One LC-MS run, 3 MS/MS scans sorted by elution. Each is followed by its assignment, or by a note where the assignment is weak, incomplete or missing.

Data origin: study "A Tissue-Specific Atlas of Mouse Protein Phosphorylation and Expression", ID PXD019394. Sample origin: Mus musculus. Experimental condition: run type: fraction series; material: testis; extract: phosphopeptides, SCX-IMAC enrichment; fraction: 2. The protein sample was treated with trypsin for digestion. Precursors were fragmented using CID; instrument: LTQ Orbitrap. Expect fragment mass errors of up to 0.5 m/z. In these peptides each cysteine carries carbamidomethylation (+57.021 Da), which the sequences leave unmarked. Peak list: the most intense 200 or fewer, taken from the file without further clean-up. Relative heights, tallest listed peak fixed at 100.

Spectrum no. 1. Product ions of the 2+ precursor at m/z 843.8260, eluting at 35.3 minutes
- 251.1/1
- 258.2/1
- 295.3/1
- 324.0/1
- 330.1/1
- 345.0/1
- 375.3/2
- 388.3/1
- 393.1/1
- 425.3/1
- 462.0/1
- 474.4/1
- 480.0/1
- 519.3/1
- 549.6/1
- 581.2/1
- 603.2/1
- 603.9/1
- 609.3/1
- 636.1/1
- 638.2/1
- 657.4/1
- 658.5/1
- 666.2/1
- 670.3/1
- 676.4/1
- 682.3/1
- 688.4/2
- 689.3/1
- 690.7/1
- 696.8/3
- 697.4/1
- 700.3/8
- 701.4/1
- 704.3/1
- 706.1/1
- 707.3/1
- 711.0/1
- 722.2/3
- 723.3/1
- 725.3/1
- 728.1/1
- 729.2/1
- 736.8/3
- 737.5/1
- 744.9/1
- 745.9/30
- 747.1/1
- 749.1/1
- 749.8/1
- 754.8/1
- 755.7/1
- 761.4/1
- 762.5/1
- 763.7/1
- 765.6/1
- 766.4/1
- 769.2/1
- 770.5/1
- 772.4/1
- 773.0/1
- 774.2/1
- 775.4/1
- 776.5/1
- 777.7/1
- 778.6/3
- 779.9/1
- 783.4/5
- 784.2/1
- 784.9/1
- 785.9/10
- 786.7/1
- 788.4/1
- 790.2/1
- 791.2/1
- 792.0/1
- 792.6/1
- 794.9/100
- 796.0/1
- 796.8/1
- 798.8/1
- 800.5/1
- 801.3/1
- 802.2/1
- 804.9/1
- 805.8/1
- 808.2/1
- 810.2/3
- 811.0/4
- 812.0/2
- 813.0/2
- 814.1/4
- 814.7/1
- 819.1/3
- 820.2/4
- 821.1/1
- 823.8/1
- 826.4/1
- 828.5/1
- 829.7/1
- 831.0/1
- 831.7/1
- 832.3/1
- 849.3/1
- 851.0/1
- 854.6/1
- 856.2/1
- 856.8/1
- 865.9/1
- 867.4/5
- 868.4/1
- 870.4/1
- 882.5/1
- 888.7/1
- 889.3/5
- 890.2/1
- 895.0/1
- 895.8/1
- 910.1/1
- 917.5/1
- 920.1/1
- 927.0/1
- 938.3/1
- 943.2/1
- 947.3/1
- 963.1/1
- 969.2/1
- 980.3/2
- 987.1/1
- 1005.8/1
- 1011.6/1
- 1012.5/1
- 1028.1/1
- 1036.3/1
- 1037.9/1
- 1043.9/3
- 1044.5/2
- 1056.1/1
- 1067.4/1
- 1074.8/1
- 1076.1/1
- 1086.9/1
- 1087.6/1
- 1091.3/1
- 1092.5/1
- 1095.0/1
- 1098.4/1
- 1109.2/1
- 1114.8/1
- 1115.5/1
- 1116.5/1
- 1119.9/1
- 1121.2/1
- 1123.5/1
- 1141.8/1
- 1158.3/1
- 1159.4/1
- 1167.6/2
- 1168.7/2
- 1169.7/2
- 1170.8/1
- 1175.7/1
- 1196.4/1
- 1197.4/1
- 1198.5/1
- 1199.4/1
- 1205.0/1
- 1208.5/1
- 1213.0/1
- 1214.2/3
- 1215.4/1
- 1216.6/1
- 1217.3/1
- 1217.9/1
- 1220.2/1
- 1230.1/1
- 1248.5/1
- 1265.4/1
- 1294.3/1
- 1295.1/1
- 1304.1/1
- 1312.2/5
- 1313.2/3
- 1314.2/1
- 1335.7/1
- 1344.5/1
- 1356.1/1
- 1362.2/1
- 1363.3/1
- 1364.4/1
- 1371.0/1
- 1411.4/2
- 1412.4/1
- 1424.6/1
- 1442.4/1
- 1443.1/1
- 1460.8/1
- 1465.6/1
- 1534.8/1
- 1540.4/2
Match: RS[Phospho]S[Phospho]SELS[Phospho]PEVVEK - 0.60; or RS[Phospho]SS[Phospho]ELS[Phospho]PEVVEK - 0.35
Peak annotations (best match): precursor-H3PO4++ 794.9 | y6 700.3 | y7 867.4 | b10 1312.2 | b7-H3PO4 889.3 | b6 820.2 | b6-H3PO4 722.2 | b10-H3PO4 1214.2 | b11 1411.4 | y3 375.3 | b10-H3PO4 isotope 1215.4 | b7-H3PO4 isotope 890.2 | y6 isotope 701.4 | y7 isotope 868.4 | b6-H3PO4 isotope 723.3 | b6 isotope 821.1 | b11 isotope 1412.4

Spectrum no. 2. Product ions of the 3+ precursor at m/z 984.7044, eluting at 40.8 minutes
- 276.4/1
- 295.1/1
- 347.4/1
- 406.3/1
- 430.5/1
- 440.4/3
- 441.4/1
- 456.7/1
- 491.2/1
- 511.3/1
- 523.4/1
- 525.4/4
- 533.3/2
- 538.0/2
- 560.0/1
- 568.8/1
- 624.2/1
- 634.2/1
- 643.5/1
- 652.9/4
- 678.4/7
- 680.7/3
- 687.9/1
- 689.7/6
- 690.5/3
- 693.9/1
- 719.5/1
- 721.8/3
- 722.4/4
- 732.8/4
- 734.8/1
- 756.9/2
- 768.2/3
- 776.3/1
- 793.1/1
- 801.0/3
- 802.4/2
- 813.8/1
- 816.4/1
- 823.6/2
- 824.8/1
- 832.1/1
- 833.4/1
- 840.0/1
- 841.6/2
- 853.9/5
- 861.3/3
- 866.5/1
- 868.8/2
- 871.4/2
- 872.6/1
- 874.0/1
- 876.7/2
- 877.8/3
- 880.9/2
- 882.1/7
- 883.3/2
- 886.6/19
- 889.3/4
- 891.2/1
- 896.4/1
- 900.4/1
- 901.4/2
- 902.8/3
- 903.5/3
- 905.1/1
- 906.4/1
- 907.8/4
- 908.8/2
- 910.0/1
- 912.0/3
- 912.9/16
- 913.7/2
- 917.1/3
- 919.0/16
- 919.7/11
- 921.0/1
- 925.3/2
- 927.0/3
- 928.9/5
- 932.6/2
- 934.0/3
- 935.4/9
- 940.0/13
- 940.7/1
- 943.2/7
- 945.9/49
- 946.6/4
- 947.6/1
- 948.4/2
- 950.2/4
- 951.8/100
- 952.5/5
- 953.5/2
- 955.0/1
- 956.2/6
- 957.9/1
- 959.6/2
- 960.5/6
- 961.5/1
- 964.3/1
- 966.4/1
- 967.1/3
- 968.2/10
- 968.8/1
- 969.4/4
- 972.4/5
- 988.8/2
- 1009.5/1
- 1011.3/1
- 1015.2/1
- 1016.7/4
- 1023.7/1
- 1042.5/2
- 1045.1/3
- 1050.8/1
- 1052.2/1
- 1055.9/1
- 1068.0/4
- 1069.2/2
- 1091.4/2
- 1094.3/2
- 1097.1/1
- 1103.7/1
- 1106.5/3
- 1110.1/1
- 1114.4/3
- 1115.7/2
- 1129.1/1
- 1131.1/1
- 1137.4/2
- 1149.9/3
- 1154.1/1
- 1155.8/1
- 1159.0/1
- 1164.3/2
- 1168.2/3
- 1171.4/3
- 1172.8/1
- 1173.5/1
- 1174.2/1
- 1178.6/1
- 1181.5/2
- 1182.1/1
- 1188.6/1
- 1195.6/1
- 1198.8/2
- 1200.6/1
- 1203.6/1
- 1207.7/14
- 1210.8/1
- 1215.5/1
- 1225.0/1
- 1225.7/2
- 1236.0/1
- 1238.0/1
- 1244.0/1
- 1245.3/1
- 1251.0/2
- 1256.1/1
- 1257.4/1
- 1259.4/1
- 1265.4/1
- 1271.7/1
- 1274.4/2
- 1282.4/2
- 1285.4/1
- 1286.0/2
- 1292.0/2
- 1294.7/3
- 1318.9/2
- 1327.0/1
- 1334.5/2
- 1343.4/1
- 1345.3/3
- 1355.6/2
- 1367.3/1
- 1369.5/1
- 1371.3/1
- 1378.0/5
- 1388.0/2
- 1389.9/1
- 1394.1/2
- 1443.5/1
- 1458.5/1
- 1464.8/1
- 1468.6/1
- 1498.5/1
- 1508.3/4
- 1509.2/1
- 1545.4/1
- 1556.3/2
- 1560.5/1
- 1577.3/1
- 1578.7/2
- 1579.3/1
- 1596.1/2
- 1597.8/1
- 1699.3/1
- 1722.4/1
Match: no reliable match

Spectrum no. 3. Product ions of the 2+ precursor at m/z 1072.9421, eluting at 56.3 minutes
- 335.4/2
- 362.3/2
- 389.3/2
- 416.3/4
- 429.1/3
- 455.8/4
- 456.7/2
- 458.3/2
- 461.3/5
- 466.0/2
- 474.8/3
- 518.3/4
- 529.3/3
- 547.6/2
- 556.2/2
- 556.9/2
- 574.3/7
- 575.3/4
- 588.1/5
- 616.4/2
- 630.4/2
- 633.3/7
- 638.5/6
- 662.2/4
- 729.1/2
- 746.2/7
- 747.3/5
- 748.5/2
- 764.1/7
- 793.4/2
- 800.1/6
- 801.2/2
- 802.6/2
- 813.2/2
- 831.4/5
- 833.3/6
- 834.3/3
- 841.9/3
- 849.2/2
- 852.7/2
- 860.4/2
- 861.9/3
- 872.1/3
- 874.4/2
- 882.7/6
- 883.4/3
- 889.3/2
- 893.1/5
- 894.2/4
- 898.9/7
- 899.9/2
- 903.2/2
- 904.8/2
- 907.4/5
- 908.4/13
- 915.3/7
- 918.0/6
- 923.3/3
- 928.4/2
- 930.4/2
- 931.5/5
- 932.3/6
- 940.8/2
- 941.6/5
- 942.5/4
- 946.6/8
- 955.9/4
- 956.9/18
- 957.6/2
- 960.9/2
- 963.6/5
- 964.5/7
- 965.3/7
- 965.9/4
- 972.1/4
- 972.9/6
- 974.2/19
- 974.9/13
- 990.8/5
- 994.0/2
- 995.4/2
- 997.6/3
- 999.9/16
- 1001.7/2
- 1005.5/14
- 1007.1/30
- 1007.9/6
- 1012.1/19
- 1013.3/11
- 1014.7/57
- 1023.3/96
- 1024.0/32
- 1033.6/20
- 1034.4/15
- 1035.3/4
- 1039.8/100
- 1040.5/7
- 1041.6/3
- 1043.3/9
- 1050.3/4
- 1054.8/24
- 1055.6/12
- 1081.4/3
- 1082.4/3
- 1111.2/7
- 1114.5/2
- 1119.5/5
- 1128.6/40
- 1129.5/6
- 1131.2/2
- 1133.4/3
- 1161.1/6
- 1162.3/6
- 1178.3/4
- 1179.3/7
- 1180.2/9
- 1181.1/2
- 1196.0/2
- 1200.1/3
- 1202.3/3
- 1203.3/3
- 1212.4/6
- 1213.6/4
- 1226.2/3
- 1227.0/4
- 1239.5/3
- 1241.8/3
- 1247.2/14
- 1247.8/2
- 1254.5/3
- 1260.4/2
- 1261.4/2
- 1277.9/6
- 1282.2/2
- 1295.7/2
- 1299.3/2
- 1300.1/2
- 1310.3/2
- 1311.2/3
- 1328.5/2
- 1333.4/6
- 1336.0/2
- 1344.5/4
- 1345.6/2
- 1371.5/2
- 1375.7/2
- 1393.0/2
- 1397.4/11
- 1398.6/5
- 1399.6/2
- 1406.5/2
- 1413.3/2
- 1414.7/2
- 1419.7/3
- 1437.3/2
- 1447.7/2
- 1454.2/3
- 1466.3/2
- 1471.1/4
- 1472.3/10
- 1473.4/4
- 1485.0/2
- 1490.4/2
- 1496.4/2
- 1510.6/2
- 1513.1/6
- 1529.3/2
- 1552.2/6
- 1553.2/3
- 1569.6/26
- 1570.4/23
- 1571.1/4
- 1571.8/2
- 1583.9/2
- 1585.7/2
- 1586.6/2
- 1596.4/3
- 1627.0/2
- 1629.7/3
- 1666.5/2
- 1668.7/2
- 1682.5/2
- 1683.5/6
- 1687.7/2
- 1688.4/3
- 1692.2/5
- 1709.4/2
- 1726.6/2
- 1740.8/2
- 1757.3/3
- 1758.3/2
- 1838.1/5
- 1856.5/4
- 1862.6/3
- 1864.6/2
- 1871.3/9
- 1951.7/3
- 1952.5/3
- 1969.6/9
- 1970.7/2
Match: VTFLIGDSMS[Phospho]PDS[Phospho]DTELR at M+2 - 0.95
Peak annotations: precursor-H3PO4++ 1023.3 | y13 1569.6 | y13 isotope 1570.4 | b10-H3PO4 1033.6 | y8 1012.1 | b10-H3PO4 isotope 1034.4 | y8 isotope 1013.3 | y11 1397.4 | b9 964.5 | b5 574.3 | y9 1179.3 | y5 633.3 | y7 915.3 | y9-NH3 1162.3 | y10-H3PO4 1212.4 | b4 461.3 | y11 isotope 1398.6 | y4 518.3 | y10-H3PO4 isotope 1213.6 | y9-H3PO4 1081.4 | y9-H3PO4 isotope 1082.4 | y10 1310.3 | b5-H2O 556.2 | y8-NH3 995.4 | b13 1510.6